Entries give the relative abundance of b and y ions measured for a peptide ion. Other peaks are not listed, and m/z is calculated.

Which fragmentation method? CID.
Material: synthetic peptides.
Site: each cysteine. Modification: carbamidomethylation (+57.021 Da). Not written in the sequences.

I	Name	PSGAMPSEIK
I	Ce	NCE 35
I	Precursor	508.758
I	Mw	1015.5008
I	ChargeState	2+
# mz	rel. int.	Annotation
832.423	100	y8
573.324	43	y5
919.455	28	y9
704.365	23	y6
444.191	22	b5
185.092	19	b2
757.319	19	b8
416.715	15	y8^2
260.197	14	y2
313.151	10	b4
870.403	10	b9
389.239	8	y3
775.402	7	y7
242.114	6	b3
476.271	5	y4
628.276	5	b7
147.113	2	y1
460.231	2	y9^2
541.244	2	b6

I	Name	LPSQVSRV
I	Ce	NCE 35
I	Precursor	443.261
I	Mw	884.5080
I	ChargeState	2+
# mz	rel. int.	Annotation
386.719	100	y7^2
675.378	28	y6
460.288	18	y4
361.219	14	y3
384.722	11	b7^2
211.144	8	b2
588.346	8	y5
772.431	7	y7
338.193	5	y6^2
426.235	5	b4
525.303	3	b5
274.187	2	y2
294.677	2	y5^2
298.176	2	b3
768.436	2	b7

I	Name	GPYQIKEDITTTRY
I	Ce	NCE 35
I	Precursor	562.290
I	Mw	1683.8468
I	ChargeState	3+
# mz	rel. int.	Annotation
641.325	100	y5
540.278	79	y4
765.894	44	y12^2
522.772	41	b9^2
439.230	32	y3
466.230	29	b8^2
752.394	29	b13^2
620.333	24	y10^2
684.362	20	y11^2
931.452	19	b8
321.166	16	y5^2
446.203	13	b4
1044.536	13	b9
573.295	9	b10^2
754.409	9	y6
499.743	8	y8^2
816.425	7	b7
318.145	6	b3
687.382	6	b6
623.819	5	b11^2
869.436	5	y7
344.195	4	b6^2
338.182	3	y2
377.708	3	y6^2
435.222	3	y7^2
674.343	3	b12^2
182.081	2	y1
270.642	2	y4^2
408.716	2	b7^2
998.479	2	y8

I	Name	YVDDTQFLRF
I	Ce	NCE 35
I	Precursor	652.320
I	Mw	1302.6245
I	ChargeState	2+
# mz	rel. int.	Annotation
1041.500	100	y8
569.780	58	b9^2
322.187	44	y2
582.340	32	y4
570.788	25	y9^2
263.139	24	b2
435.271	20	y3
710.398	19	y5
982.452	19	b8
811.446	17	y6
926.473	14	y7
493.193	11	b4
594.241	11	b5
722.299	11	b6
378.166	9	b3
869.368	8	b7
1138.553	4	b9
1140.568	3	y9
521.254	1	y8^2

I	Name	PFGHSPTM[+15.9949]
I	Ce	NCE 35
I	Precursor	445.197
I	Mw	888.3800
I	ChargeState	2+
# mz	rel. int.	Annotation
364.154	100	y3
166.053	85	y1
526.241	70	b5
439.209	58	b4
724.341	58	b7
645.266	52	y6
362.674	39	b7^2
792.334	25	y7
267.101	24	y2
245.128	20	b2
396.671	13	y7^2
451.186	12	y4
623.294	9	b6
294.626	4	y5^2
263.624	3	b5^2
302.150	3	b3
323.137	3	y6^2
588.245	3	y5

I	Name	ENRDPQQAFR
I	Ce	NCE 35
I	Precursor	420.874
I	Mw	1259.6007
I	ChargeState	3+
# mz	rel. int.	Annotation
521.283	100	y4
373.701	74	y6^2
393.224	67	y3
306.640	41	b5^2
370.670	26	b6^2
322.187	20	y2
515.221	14	b4
261.145	13	y4^2
434.699	8	b7^2
509.265	7	y8^2
175.119	4	y1
470.218	4	b8^2
612.274	4	b5
543.752	3	b9^2
400.194	2	b3
566.286	2	y9^2
649.342	2	y5
197.116	1	y3^2
740.332	1	b6

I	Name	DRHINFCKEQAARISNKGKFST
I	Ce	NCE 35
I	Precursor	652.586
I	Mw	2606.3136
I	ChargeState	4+
# mz	rel. int.	Annotation
768.910	100	y14^2
636.321	71	b5
704.389	60	y13^2
832.958	60	y15^2
640.359	54	y12^2
752.059	54	b19^3
801.082	43	b20^3
709.361	37	b18^3
783.390	37	b6
912.973	37	y16^2
830.092	31	b21^3
522.278	29	b4
696.021	29	y18^3
392.198	26	b6^2
536.261	26	b8^2
542.935	26	b13^3
608.984	26	y16^3
609.641	26	b15^3
690.353	26	b17^3
318.664	23	b5^2
604.841	23	y11^2
779.402	23	y20^3
539.282	20	y5
555.641	20	y15^3
733.716	20	y19^3
943.420	20	b7
409.194	14	b3
700.330	14	b11^2
781.420	14	y7
272.135	11	b2
569.322	11	y10^2
664.812	11	b10^2
986.507	11	y17^2
400.857	9	b9^3
427.242	9	y12^3
472.214	9	b7^2
482.261	9	y4
580.630	9	b14^3
658.007	9	y17^3
735.849	9	b12^2
831.436	9	y21^3
868.452	9	y8
870.442	9	b14^2
913.958	9	b15^2
1043.529	9	y18^2
1071.515	9	b8
490.902	6	b12^3
667.377	6	y6
813.900	6	b13^2
981.536	6	y9
1063.537	6	b18^2
207.098	3	y2
261.643	3	b4^2
391.214	3	y7^2
970.979	3	b16^2

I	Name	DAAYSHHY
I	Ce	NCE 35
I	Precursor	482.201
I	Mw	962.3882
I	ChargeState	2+
# mz	rel. int.	Annotation
389.169	100	y6^2
424.688	74	y7^2
543.231	68	y4
706.294	62	y5
391.664	50	b7^2
777.331	42	y6
187.071	30	b2
258.108	27	b3
319.140	23	y2
182.081	22	y1
456.199	19	y3
782.322	19	b7
353.651	14	y5^2
421.172	13	b4
508.204	4	b5
645.263	4	b6
323.135	2	b6^2

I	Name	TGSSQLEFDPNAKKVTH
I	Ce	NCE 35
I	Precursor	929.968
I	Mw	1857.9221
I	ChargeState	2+
# mz	rel. int.	Annotation
894.516	100	y8
965.421	38	b9
852.434	21	b16^2
1156.611	14	y10
1009.543	10	y9
1602.812	10	b15
850.394	9	b8
1285.654	9	y11
801.910	8	b15^2
1703.860	6	b16
484.288	5	y4
703.326	5	b7
1398.738	5	y12
1503.744	5	b14
612.383	4	y5
356.193	3	y3
807.418	3	y14^2
1247.554	3	b12
461.199	2	b5
574.283	2	b6
683.420	2	y6
699.872	2	y12^2
752.376	2	b14^2
763.902	2	y13^2
797.463	2	y7
1375.649	1	b13

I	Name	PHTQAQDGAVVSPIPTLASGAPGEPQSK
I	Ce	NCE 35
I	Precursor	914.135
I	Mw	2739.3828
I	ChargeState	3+
# mz	rel. int.	Annotation
742.373	100	y7
1000.016	95	b21^2
1141.585	64	y12
670.346	58	y14^2
1339.685	40	y14
892.471	39	b18^2
870.432	31	y9
1401.712	31	b14
701.360	30	b14^2
957.464	30	y10
1028.501	29	y11
1104.543	25	b11
459.256	24	y4
856.952	24	b17^2
775.415	22	y16^2
1191.575	17	b12
818.931	15	y17^2
964.497	15	b20^2
1005.475	14	b10
813.410	12	y8
645.320	11	y6
868.465	9	y18^2
778.348	8	b7
596.291	7	b12^2
1549.822	7	y16
503.241	5	b10^2
800.410	5	b16^2
906.406	5	b9
982.028	5	y21^2
1242.632	4	y13
1297.646	4	b27^2
1636.854	4	y17
552.775	3	b11^2
588.299	3	y5
663.321	3	b6
835.369	3	b8
935.987	3	b19^2
1048.542	3	b22^2
726.888	2	y15^2
749.886	2	b15^2
1039.542	2	y22^2
1077.053	2	b23^2
1190.101	2	b25^2
1253.643	2	y26^2
453.707	1	b9^2
514.754	1	y11^2
535.262	1	b5
571.296	1	y12^2
953.518	1	y20^2
1139.090	1	y24^2

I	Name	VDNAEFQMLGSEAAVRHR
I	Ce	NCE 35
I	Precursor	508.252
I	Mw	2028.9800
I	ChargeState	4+
# mz	rel. int.	Annotation
491.762	100	y9^2
548.305	49	y10^2
676.294	27	b6
613.825	26	y11^2
935.393	15	b8
463.252	10	y8^2
468.279	10	y3
365.872	9	y10^3
804.352	9	b7
409.552	8	y11^3
529.225	6	b5
605.969	6	y16^3
452.238	5	y12^3
677.854	5	y12^2
419.736	2	y7^2
644.311	2	y17^3
355.214	1	y6^2
567.955	1	y15^3

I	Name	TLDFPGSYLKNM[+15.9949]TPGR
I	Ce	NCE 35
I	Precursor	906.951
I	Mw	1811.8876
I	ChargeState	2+
# mz	rel. int.	Annotation
742.372	100	y13^2
668.838	51	y12^2
1336.668	29	y12
799.885	24	y14^2
691.319	19	y6
819.414	18	y7
856.427	12	y15^2
881.404	12	b8
329.193	11	y3
932.498	11	y8
692.334	9	b12^2
791.385	9	b14^2
1095.562	9	y9
330.166	8	b3
994.488	8	b9
1239.615	8	y11
1484.709	6	b13
577.276	5	y5
631.309	5	b6
718.341	5	b7
1182.594	5	y10
430.241	4	y4
561.795	4	b10^2
574.287	4	b5
591.800	4	y10^2
477.234	2	b4
618.817	2	b11^2
620.311	2	y11^2
1122.583	2	b10
1236.626	2	b11
1383.661	2	b12
1483.736	2	y13
1638.783	2	b15
548.284	1	y9^2
1598.763	1	y14

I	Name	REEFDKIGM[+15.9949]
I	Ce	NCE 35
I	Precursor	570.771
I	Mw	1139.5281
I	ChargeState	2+
# mz	rel. int.	Annotation
562.262	100	b4
805.384	97	b6
918.468	95	b7
677.289	86	b5
459.738	78	b7^2
488.248	68	b8^2
223.075	59	y2
975.489	49	b8
464.254	30	y4
415.194	27	b3
726.349	24	y6
166.053	14	y1
336.159	14	y3
286.151	11	b2
281.635	8	b4^2
428.199	8	y7^2
855.392	8	y7
363.678	5	y6^2
403.196	5	b6^2
579.281	5	y5
984.434	5	y8